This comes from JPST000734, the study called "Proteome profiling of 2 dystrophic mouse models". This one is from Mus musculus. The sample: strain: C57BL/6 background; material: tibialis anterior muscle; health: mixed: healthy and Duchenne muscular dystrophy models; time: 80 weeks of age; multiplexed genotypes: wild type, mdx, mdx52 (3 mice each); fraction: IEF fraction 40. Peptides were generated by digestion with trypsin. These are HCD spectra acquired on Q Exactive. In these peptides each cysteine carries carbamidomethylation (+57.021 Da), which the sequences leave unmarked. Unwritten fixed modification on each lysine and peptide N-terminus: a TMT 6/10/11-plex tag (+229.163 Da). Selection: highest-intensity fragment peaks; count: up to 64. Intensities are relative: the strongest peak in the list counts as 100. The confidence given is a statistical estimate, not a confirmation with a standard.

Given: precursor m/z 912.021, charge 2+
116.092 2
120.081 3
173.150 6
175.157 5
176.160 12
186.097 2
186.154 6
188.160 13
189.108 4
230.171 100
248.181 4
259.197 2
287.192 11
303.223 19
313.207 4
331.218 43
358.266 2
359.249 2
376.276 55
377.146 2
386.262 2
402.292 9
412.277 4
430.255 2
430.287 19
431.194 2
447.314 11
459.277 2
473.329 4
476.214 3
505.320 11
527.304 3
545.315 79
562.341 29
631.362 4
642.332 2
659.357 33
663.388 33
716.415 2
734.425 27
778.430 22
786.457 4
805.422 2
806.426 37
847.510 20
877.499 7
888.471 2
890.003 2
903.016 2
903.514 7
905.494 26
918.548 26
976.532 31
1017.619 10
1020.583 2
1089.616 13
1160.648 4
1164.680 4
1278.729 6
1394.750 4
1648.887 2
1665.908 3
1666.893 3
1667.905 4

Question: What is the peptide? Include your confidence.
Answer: TVDNFVALATGEK, 0.99

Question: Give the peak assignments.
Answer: y1 (376.28) | y2 (505.32) | y3 (562.34) | y4 (663.39) | y5 (734.43) | y6 (847.51) | y7 (918.55) | y8 (1017.62) | y9 (1164.68) | y10 (1278.73) | b1 (331.22) | b2 (430.29) | b3 (545.32) | b4 (659.36) | b5 (806.43) | b6 (905.49) | b7 (976.53) | b8 (1089.62) | b9 (1160.65) | y1-H2O (358.27) | y1-NH3 (359.25) | y5-H2O (716.42) | b2-H2O (412.28) | b3-H2O (527.30) | b4-NH3 (642.33) | b6-NH3 (888.47) | a1 (303.22) | a2 (402.29) | a4 (631.36) | a5 (778.43) | a6 (877.50) | precursor-H2O 2+ (903.02) | precursor-NH3 2+ (903.51) | int. DNF (377.15) | int. VDNF (476.21) | F immonium (120.08) | tag ion (230.17)

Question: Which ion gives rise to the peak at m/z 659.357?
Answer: Identity of m/z 659.357: b4 - the first 4 residues (TVDN), charge 1+.

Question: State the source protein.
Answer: Peptidyl-prolyl cis-trans isomerase B (Ppib, P24369), residues 72 to 84.